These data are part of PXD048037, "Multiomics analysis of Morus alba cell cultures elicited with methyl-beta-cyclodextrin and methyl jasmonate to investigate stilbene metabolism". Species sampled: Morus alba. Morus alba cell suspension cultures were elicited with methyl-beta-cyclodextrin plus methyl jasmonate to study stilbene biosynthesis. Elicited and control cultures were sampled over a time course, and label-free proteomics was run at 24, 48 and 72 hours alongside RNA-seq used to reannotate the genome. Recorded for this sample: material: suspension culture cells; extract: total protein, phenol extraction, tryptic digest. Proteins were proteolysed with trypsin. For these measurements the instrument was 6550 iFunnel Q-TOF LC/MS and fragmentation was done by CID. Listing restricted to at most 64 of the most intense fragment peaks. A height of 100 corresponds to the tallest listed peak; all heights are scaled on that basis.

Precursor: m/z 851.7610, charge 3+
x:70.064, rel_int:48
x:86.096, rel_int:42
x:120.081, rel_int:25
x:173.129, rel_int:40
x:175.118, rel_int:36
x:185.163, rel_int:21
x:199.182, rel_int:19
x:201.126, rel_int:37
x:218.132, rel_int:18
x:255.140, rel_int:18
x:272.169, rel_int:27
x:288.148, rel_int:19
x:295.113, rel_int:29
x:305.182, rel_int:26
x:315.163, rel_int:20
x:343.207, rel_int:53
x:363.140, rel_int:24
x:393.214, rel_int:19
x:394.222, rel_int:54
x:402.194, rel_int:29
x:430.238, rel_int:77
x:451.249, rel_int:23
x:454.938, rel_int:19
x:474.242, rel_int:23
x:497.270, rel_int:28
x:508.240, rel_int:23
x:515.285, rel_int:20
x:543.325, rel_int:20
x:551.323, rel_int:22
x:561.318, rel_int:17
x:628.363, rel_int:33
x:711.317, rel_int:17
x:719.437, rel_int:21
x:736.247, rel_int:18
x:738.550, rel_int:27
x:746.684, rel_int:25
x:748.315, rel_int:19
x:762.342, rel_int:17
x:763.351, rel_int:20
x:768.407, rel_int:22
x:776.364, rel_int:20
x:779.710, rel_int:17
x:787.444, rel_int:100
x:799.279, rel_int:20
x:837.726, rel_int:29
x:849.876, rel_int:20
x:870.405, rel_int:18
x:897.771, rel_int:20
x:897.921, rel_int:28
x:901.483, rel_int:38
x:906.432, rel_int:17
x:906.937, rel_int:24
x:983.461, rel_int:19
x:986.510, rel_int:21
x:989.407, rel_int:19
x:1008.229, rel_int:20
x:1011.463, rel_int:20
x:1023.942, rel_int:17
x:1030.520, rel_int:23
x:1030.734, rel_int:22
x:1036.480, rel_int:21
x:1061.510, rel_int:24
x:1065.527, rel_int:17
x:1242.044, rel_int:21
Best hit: SLSQVLNLM[+15.9949]DQFMENPFLSAPR
How sure: tentative
Alternative assignments: SLSQVLNLMDQFM[+15.9949]ENPFLSAPR, doubtful
The doubt is over which residue is modified.
Protein: SHSP domain-containing protein (L484_001270, W9T1J8); Protein positions: 88-109; Measured neutral mass: 2552.261 Da
Marked peaks for the leading candidate:
x:70.064, rel_int:48, annotation:immonium P
x:86.096, rel_int:42, annotation:immonium L/I
x:120.081, rel_int:25, annotation:immonium F
x:173.129, rel_int:40, annotation:a(2)
x:175.118, rel_int:36, annotation:y(1)
x:185.163, rel_int:21, annotation:n/a
x:199.182, rel_int:19, annotation:n/a
x:201.126, rel_int:37, annotation:b(2)
x:218.132, rel_int:18, annotation:n/a
x:255.140, rel_int:18, annotation:y(2)-NH3
x:272.169, rel_int:27, annotation:y(2)
x:288.148, rel_int:19, annotation:n/a
x:295.113, rel_int:29, annotation:n/a
x:305.182, rel_int:26, annotation:n/a
x:315.163, rel_int:20, annotation:int. SQV
x:343.207, rel_int:53, annotation:y(3)
x:363.140, rel_int:24, annotation:n/a
x:393.214, rel_int:19, annotation:n/a
x:394.222, rel_int:54, annotation:y(7)^2+
x:402.194, rel_int:29, annotation:n/a
x:430.238, rel_int:77, annotation:y(4)
x:451.249, rel_int:23, annotation:y(8)^2+
x:454.938, rel_int:19, annotation:n/a
x:474.242, rel_int:23, annotation:n/a
x:497.270, rel_int:28, annotation:b(5)-H2O
x:508.240, rel_int:23, annotation:n/a
x:515.285, rel_int:20, annotation:b(5)
x:543.325, rel_int:20, annotation:y(5)
x:551.323, rel_int:22, annotation:n/a
x:561.318, rel_int:17, annotation:n/a
x:628.363, rel_int:33, annotation:b(6)
x:711.317, rel_int:17, annotation:n/a
x:719.437, rel_int:21, annotation:n/a
x:736.247, rel_int:18, annotation:n/a
x:738.550, rel_int:27, annotation:n/a
x:746.684, rel_int:25, annotation:n/a
x:748.315, rel_int:19, annotation:n/a
x:762.342, rel_int:17, annotation:n/a
x:763.351, rel_int:20, annotation:n/a
x:768.407, rel_int:22, annotation:n/a
x:776.364, rel_int:20, annotation:y(13)^2+
x:779.710, rel_int:17, annotation:n/a
x:787.444, rel_int:100, annotation:y(7)
x:799.279, rel_int:20, annotation:n/a
x:837.726, rel_int:29, annotation:n/a
x:849.876, rel_int:20, annotation:y(14)^2+
x:870.405, rel_int:18, annotation:n/a
x:897.771, rel_int:20, annotation:n/a
x:897.921, rel_int:28, annotation:y(15)-NH3^2+
x:901.483, rel_int:38, annotation:y(8)
x:906.432, rel_int:17, annotation:y(15)^2+
x:906.937, rel_int:24, annotation:y(15)^2+ M+1
x:983.461, rel_int:19, annotation:n/a
x:986.510, rel_int:21, annotation:n/a
x:989.407, rel_int:19, annotation:n/a
x:1008.229, rel_int:20, annotation:n/a
x:1011.463, rel_int:20, annotation:y(17)-NH3^2+
x:1023.942, rel_int:17, annotation:n/a
x:1030.520, rel_int:23, annotation:y(9)
x:1030.734, rel_int:22, annotation:n/a
x:1036.480, rel_int:21, annotation:n/a
x:1061.510, rel_int:24, annotation:n/a
x:1065.527, rel_int:17, annotation:n/a
x:1242.044, rel_int:21, annotation:n/a